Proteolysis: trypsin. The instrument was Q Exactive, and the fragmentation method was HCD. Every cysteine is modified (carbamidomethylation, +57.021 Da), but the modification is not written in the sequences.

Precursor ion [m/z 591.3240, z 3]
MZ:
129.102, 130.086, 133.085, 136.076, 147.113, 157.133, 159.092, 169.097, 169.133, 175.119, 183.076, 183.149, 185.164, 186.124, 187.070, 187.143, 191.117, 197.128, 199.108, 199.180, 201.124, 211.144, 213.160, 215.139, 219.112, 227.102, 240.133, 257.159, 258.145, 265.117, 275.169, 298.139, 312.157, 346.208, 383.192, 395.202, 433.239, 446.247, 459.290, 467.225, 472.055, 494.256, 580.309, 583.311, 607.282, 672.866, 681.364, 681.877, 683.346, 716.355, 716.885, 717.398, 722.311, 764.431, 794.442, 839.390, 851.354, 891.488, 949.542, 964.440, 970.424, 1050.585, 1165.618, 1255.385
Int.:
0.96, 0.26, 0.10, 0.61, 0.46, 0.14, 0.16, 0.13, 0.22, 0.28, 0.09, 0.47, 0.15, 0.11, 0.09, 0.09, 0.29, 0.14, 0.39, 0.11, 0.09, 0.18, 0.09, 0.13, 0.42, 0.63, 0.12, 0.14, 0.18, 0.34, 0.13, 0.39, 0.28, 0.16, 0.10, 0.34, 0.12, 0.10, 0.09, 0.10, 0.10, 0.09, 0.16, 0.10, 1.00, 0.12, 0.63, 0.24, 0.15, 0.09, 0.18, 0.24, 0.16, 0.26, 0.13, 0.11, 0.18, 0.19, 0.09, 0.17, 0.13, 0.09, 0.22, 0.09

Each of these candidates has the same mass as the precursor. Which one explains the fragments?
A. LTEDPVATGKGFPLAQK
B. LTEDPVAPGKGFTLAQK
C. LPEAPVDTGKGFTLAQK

Result: C, LPEAPVDTGKGFTLAQK. Counting the matched b and y ions gives 5 for A, 7 for B and 12 for C.

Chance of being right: 99%
Matched peaks: 129.102 y1-H2O, 681.364 y13^2+, 183.149 a2, 147.113 y1, 298.139 internal-PEA, 764.431 y7, 130.086 y1-NH3, 1165.618 y11, 258.145 y2-NH3, 211.144 b2, 716.885 y14^2+, 346.208 y3, 257.159 y2-H2O, 275.169 y2, 672.866 y13-NH3^2+, 433.239 internal-FTLA, 583.311 y11^2+, 383.192 internal-APVD, 459.290 y4, 1050.585 y10, 949.542 y9, 494.256 internal-PEAPV